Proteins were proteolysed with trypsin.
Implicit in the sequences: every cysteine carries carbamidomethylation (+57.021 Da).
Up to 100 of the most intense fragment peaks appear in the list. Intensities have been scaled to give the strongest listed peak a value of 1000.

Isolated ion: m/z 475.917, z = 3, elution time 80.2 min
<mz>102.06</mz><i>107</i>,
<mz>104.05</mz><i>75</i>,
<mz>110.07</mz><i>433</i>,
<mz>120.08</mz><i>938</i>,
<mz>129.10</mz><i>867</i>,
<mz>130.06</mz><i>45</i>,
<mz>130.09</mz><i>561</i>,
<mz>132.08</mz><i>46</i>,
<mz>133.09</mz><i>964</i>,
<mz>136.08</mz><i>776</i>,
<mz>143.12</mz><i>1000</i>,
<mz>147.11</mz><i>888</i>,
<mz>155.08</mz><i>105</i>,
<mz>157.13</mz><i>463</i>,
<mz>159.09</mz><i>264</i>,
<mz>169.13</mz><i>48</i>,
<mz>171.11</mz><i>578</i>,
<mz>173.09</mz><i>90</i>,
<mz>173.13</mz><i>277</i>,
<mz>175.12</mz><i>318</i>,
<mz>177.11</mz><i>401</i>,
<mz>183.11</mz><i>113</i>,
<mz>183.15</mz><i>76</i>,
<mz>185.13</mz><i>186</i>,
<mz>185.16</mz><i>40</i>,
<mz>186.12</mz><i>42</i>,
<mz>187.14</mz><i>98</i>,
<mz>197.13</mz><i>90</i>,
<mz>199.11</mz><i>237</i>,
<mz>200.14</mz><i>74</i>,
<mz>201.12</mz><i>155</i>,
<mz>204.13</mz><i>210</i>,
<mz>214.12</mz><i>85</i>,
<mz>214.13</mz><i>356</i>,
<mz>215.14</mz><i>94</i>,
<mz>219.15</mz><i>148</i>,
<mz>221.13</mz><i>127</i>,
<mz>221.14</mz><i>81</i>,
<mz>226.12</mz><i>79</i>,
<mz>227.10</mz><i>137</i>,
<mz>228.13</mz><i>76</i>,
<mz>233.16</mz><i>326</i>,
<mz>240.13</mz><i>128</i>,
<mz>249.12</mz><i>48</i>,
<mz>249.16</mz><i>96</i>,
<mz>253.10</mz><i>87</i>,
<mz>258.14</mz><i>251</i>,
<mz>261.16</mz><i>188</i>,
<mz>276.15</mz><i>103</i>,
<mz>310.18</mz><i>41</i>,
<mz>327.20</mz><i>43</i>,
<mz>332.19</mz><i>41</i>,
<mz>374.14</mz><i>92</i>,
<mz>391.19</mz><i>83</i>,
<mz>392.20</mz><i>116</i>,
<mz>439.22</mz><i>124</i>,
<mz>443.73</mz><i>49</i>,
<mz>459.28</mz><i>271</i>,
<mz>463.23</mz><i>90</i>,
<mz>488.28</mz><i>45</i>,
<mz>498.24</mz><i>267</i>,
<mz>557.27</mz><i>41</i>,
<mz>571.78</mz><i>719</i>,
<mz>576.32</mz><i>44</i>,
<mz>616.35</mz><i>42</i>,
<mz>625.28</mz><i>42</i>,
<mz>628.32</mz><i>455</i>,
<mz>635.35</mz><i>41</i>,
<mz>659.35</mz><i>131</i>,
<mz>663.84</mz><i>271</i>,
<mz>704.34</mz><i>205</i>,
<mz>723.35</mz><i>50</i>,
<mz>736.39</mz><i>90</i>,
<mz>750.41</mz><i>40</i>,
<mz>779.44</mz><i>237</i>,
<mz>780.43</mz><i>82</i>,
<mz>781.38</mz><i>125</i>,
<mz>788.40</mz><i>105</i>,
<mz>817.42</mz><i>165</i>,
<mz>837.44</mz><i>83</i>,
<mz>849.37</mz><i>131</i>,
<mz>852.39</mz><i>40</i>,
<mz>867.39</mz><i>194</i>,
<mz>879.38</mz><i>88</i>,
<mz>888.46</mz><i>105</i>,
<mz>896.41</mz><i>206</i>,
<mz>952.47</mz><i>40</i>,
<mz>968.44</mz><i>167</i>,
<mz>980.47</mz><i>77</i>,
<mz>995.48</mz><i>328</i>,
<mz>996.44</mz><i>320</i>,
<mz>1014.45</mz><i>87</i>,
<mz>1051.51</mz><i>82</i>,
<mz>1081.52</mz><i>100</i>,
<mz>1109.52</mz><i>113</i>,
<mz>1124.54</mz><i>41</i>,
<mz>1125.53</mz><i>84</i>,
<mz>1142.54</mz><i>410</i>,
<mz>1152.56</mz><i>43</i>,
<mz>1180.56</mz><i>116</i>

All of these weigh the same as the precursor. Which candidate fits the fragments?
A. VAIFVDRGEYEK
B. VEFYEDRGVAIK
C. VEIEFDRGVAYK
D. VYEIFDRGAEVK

Choose A, VAIFVDRGEYEK. Matched b and y ions stand at 14 for A, 3 for B, 3 for C and 5 for D.

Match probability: 99%
Assigned peaks:
mz,ion
102.06,E immonium
120.08,F immonium
129.10,y(1)-H2O+
130.09,y(1)-NH3+
136.08,Y immonium
143.12,a(2)+
147.11,y(1)+
157.13,int(AI-CO)
171.11,b(2)+
185.13,int(AI)
233.16,int(IF-CO)
258.14,y(2)-H2O+
261.16,int(IF)
276.15,y(2)+
332.19,int(AIF)
391.19,y(6)++
439.22,y(3)+
498.24,y(8)++
571.78,y(9)++
625.28,y(5)+
628.32,y(10)++
663.84,y(11)++
781.38,y(6)+
879.38,y(7)-NH3+
896.41,y(7)+
995.48,y(8)+
1124.54,y(9)-H2O+
1125.53,y(9)-NH3+
1142.54,y(9)+